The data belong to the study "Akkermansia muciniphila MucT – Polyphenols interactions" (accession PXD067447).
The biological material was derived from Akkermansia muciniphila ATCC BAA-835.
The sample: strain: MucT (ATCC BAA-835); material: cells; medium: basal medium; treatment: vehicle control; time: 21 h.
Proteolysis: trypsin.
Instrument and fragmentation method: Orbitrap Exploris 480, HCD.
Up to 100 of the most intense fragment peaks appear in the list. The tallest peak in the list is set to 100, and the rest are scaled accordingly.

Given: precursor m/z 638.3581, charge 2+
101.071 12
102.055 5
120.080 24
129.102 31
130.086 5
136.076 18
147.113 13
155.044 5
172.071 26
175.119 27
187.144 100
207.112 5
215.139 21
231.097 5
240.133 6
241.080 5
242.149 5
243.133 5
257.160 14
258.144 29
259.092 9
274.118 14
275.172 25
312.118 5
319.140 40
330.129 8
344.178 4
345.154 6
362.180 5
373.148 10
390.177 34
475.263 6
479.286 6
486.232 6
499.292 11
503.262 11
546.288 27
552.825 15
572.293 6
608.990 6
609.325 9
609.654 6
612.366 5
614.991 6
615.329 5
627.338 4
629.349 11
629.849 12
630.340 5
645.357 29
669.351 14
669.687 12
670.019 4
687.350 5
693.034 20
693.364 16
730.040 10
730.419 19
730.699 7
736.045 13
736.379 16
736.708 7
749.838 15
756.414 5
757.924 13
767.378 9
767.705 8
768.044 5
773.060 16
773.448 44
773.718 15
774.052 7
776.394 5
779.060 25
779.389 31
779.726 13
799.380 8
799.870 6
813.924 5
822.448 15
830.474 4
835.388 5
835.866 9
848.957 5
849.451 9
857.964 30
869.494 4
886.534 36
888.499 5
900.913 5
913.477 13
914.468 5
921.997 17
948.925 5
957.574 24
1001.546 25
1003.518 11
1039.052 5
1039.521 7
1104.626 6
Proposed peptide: GNFAIKVGVDQK - 99%
Molecular formula: C57H94N16O17; Calculated mass: 1274.6983 Da; Matched intensity: 41%; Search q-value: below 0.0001; Protein match: ATP-dependent 6-phosphofructokinase (pfkA, B2UL30); Organism: Akkermansia muciniphila; Observed mass: 1274.702 Da; Order not shown by the fragments: G1-N2, G8-D10
Annotated peaks: 101.071 = Q immonium, 120.080 = F immonium, 129.102 = y1-H2O+, 130.086 = y1-NH3+, 147.113 = y1+, 155.044 = b2-NH3+, 172.071 = b2+, 257.160 = y2-H2O+, 258.144 = y2-NH3+, 275.172 = y2+, 319.140 = b3+, 362.180 = a4+, 373.148 = b4-NH3+, 390.177 = b4+, 475.263 = a5+, 479.286 = y9++, 486.232 = b5-NH3+, 503.262 = b5+, 546.288 = y5+, 552.825 = y10++, 629.349 = prec-H2O++, 629.849 = prec-NH3++, 645.357 = y6+, 730.419 = b7+, 773.448 = y7+, 869.494 = b9-NH3+, 886.534 = y8+, 957.574 = y9+, 1001.546 = b10+